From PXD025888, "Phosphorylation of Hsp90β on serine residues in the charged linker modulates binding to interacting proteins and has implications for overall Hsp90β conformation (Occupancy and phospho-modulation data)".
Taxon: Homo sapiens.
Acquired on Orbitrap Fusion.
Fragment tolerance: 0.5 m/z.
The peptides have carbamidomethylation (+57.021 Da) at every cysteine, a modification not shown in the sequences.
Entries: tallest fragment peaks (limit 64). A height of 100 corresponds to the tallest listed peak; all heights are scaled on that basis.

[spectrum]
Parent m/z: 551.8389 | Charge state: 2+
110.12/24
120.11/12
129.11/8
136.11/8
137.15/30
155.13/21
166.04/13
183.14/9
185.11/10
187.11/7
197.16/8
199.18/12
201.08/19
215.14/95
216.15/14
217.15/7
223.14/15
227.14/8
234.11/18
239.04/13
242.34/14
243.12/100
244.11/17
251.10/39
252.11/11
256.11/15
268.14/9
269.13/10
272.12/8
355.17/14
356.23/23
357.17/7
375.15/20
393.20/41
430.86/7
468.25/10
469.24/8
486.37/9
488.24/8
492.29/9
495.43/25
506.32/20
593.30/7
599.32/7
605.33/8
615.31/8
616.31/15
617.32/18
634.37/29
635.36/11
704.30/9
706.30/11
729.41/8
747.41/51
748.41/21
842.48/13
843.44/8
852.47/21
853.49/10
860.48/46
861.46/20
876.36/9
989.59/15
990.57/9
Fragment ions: 110.12 imm H | 137.15 y1-H2O | 155.13 y1 | 215.14 a2 | 243.12 b2 | 256.11 y2 | 356.23 b3 | 357.17 b3 13C | 393.20 y3 | 430.86 y7++ | 495.43 y8++ | 506.32 y4 | 616.31 y5-H2O | 617.32 y5-NH3 | 634.37 y5 | 635.36 y5 13C | 729.41 y6-H2O | 747.41 y6 | 748.41 y6 13C | 842.48 y7-H2O | 843.44 y7-H2O 13C | 860.48 y7 | 861.46 y7 13C | 989.59 y8 | 990.57 y8 13C
Leading candidate: LEILQIHTK(+8), confident
Monoisotopic mass: 1101.6637 Da
Matched intensity: 60%
Cleavages seen: 8 of 8
Residues whose order the peaks leave open: none